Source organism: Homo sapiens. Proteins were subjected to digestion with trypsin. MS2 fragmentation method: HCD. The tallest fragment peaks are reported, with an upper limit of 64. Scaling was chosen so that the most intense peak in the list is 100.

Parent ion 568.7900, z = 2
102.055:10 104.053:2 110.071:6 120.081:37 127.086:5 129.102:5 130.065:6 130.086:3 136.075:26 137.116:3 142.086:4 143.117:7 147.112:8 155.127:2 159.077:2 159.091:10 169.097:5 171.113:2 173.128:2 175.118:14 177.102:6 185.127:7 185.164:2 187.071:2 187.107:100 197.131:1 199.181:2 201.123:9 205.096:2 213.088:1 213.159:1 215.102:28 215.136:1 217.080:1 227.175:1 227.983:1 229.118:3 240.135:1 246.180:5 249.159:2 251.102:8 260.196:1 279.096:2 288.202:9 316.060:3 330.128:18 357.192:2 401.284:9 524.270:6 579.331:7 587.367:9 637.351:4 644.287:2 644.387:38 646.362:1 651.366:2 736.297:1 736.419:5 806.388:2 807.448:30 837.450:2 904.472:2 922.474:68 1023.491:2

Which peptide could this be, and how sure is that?
- DVN[+0.9840]YGWIIR (0.99)

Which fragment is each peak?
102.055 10 ?
104.053 2 ?
110.071 6 ?
120.081 37 ?
127.086 5 ?
129.102 5 ?
130.065 6 ?
130.086 3 ?
136.075 26 immonium Y
137.116 3 ?
142.086 4 ?
143.117 7 ?
147.112 8 ?
155.127 2 ?
159.077 2 ?
159.091 10 immonium W
169.097 5 ?
171.113 2 ?
173.128 2 ?
175.118 14 y1
177.102 6 ?
185.127 7 ?
185.164 2 ?
187.071 2 ?
187.107 100 a2
197.131 1 ?
199.181 2 int. II-28
201.123 9 ?
205.096 2 ?
213.088 1 ?
213.159 1 ?
215.102 28 b2
215.136 1 ?
217.080 1 ?
227.175 1 int. II
227.983 1 ?
229.118 3 ?
240.135 1 ?
246.180 5 ?
249.159 2 ?
251.102 8 int. N[+0.9840]Y-28
260.196 1 ?
279.096 2 int. N[+0.9840]Y
288.202 9 y2
316.060 3 ?
330.128 18 b3
357.192 2 int. GWI
401.284 9 y3
524.270 6 ?
579.331 7 ?
587.367 9 y4
637.351 4 ?
644.287 2 ?
644.387 38 y5
646.362 1 ?
651.366 2 ?
736.297 1 b6
736.419 5 ?
806.388 2 ?
807.448 30 y6
837.450 2 ?
904.472 2 ?
922.474 68 y7
1023.491 2 ?

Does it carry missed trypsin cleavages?
None were missed.

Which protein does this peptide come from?
Cytochrome b (MT-CYB, P00156), residues 72 to 80.